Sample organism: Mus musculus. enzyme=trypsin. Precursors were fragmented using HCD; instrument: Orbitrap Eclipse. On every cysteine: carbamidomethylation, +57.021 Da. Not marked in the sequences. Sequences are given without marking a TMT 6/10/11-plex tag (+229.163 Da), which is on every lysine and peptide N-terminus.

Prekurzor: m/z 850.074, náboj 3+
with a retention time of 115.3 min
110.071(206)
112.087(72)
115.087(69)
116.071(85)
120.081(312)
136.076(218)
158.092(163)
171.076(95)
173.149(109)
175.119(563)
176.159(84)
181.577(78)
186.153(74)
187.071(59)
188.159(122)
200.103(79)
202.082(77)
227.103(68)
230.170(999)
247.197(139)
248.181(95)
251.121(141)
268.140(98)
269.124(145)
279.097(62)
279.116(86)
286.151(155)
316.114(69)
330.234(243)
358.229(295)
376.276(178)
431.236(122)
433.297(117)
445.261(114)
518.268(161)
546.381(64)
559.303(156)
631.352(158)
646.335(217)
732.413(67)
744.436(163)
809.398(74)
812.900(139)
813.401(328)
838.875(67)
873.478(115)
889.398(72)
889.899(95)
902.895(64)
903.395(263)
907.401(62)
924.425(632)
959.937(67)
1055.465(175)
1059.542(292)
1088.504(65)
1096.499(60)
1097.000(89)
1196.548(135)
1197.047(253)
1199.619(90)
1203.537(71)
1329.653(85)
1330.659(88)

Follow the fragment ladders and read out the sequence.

In neutral form, the 3+ precursor at m/z 850.074 has a mass of 2547.200 Da.

y series | from C-terminus | start H2O + H+ (19.018):
y1 175.119: +156.101 = R
y? 431.236: +256.117 = maybe Q + Q
y? 518.268: +87.032 = S
y? 631.352: +113.084 = L/I
y? 744.436: +113.084 = L/I
y? 873.478: +129.042 = E
y? 1059.542: +186.064 = perhaps W, or A + D, or E + G (order unknown)
From the last y ion to the intact peptide (MH+): 1488.67 = a gap, left open

The b ions, taken from the N-terminus, build up from a proton (1.007):
b1 358.229: +357.222 = Q with the terminal +229.16
b2 445.261: +87.032 = S
b3 559.303: +114.042 = N
b4 646.335: +87.032 = S
b5 809.398: +163.063 = Y
b6 924.425: +115.027 = D
b7 1055.465: +131.040 = M

Given the precursor mass, the b ion at 1055.465 and the y ion at 1059.542 break bonds that are 434.21 apart: a gap, left open

Putting the steps together: QSNSYDM{434.21}{186.064}ELLS{256.117}R. This is not a full sequence. L is written for L/I.

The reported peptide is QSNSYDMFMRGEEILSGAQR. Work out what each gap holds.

434.21 Da is FMR, whose residues add up to 434.210.
186.064 Da is GE, whose residues add up to 186.064.
256.117 Da is GAQ, whose residues add up to 256.117.
The peptide's calculated mass is 2547.205 Da.

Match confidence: confident
Fragment assignments: {"y1": 175.119, "y4": 431.236, "y5": 518.268, "y6": 631.352, "y7": 744.436, "y8": 873.478, "y10": 1059.542, "y14++": 812.900, "b1": 358.229, "b2": 445.261, "b3": 559.303, "b4": 646.335, "b5": 809.398, "b6": 924.425, "b7": 1055.465, "b13++": 902.895, "y1-NH3": 158.092, "y2-NH3": 286.151, "y5-NH3++": 251.121, "y12-NH3": 1329.653, "b6-NH3": 907.401, "a1": 330.234, "internal GE": 187.071, "internal AQ": 200.103, "internal SN": 202.082, "internal YD": 279.097, "internal MF": 279.116, "internal GEE": 316.114, "imm R-NH3": 112.087, "imm F": 120.081, "imm Y": 136.076, "tag ion": 230.170, "y12-NH3 iso1": 1330.659}